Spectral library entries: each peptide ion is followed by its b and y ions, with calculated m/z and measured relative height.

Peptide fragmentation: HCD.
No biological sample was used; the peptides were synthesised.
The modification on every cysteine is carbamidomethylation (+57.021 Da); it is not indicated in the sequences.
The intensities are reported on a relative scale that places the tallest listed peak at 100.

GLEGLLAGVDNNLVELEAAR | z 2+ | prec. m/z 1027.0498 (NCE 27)
171.113 6 b2
175.119 5 y1
246.156 6 y2
300.155 10 b3
317.193 16 y3
357.177 15 b4
446.236 14 y4
470.261 31 b5
559.320 14 y5
583.345 24 b6
654.382 24 b7
688.362 26 y6
711.404 8 b8
735.881 5 y14^2+
787.431 14 y7
792.423 11 y15^2+
810.472 10 b9
877.476 2 y17^2+
900.515 6 y8
925.499 2 b10
941.997 2 y18^2+
1014.558 7 y9
1128.601 16 y10
1243.628 50 y11
1266.669 2 b13
1342.696 15 y12
1365.737 3 b14
1399.718 100 y13
1470.755 68 y14
1583.839 26 y15

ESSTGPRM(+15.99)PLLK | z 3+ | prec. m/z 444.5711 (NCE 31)
147.113 41 y1
187.144 6 y3^2+
217.082 2 b2
235.670 2 y4^2+
260.197 19 y2
358.172 1 b7^2+
373.281 2 y3
387.239 2 y6^2+
435.765 28 y7^2+
464.276 100 y8^2+
470.334 9 y4
514.800 36 y9^2+
558.316 44 y10^2+
601.832 18 y11^2+
617.369 2 y5

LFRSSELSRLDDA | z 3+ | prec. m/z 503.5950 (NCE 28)
205.082 10 y2
209.134 1 b3^2+
252.650 1 b4^2+
261.160 2 b2
296.166 2 b5^2+
320.109 1 y3
338.667 1 y6^2+
360.687 11 b6^2+
395.209 5 y7^2+
417.229 3 b7^2+
433.193 1 y4
460.745 1 b8^2+
504.293 5 b4
538.796 11 b9^2+
589.294 7 y5
591.325 7 b5
595.338 5 b10^2+
624.813 16 y11^2+
652.852 36 b11^2+
676.326 50 y6
698.347 51 y12^2+
710.365 100 b12^2+
720.367 45 b6
789.410 18 y7
833.452 3 b7
918.453 1 y8
920.484 1 b8

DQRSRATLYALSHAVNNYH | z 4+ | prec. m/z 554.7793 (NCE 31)
156.077 100 y1
244.093 2 b2
319.140 8 y2
322.167 1 b5^2+
359.169 1 y6^2+
400.194 1 b3
427.699 7 y7^2+
433.183 4 y3
464.752 3 b8^2+
471.215 2 y8^2+
500.595 16 b13^3+
524.274 19 b14^3+
527.757 2 y9^2+
546.283 10 b9^2+
547.226 7 y4
557.297 8 b15^3+
563.275 2 y10^2+
581.802 20 b10^2+
595.311 14 b16^3+
633.326 10 b17^3+
638.344 17 b11^2+
643.327 2 b5
644.807 2 y11^2+
646.294 10 y5
681.860 43 b12^2+
687.680 2 b18^3+
717.331 11 y6
750.389 5 b13^2+
785.908 3 b14^2+
835.442 2 b15^2+
854.390 1 y7
892.464 1 b16^2+
949.485 1 b17^2+

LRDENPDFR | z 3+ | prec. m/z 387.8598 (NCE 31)
161.597 1 y2^2+
175.119 16 y1
193.113 1 b3^2+
257.635 1 b4^2+
267.637 33 y4^2+
270.192 6 b2
314.656 1 b5^2+
322.187 100 y2
385.219 17 b3
437.214 35 y3
514.262 34 b4
534.267 28 y4
628.305 31 b5

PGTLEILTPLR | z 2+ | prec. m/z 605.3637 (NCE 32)
155.081 56 b2
175.119 35 y1
256.129 80 b3
288.203 3 y2
369.213 27 b4
385.256 45 y3
486.303 68 y4
498.256 52 b5
599.388 93 y5
611.340 22 b6
712.472 81 y6
724.424 12 b7
825.472 4 b8
841.514 100 y7
954.598 34 y8
1055.646 22 y9
1112.667 37 y10

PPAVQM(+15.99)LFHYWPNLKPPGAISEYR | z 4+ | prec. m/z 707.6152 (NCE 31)
175.119 2 y1
195.113 1 b2
266.150 2 b3
338.182 9 y2
365.218 2 b4
446.730 10 y8^2+
481.265 1 y13^3+
493.277 1 b5
495.256 100 y9^2+
519.266 14 b9^2+
554.257 3 y4
559.304 4 y10^2+
600.797 14 b10^2+
613.652 2 b15^3+
643.332 2 y16^3+
646.003 9 b16^3+
667.341 3 y5
678.354 1 b17^3+
692.355 6 y17^3+
693.837 13 b11^2+
697.361 1 b18^3+
721.394 12 y13^2+
738.378 1 y6
742.363 2 b12^2+
753.396 3 b7
758.735 1 b20^3+
795.400 7 y7
799.385 15 b13^2+
814.433 6 y14^2+
830.759 1 b22^3+
855.927 10 b14^2+
878.449 2 y22^3+
892.452 23 y8
895.965 2 y15^2+
900.465 3 b8
910.800 1 y23^3+
919.974 10 b15^2+
964.494 2 y16^2+
989.505 40 y9
1037.524 2 b9
1200.587 3 b10
1386.666 4 b11
1441.780 1 y13

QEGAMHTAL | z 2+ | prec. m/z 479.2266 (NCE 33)
132.102 100 y1
203.139 36 y2
258.108 24 b2
304.187 12 y3
322.165 3 y6^2+
327.637 12 b6^2+
350.676 6 y7^2+
378.161 4 b7^2+
386.167 6 b4
413.679 13 b8^2+
441.246 56 y4
517.208 3 b5
572.286 43 y5
643.323 9 y6
654.266 5 b6
700.345 79 y7
826.351 5 b8
829.387 14 y8

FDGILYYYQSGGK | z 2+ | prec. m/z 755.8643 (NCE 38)
147.113 20 y1
204.134 12 y2
261.156 21 y3
263.103 71 b2
320.124 100 b3
348.188 56 y4
433.208 8 b4
476.246 21 y5
639.310 42 y6
802.373 29 y7
965.436 19 y8
1078.520 11 y9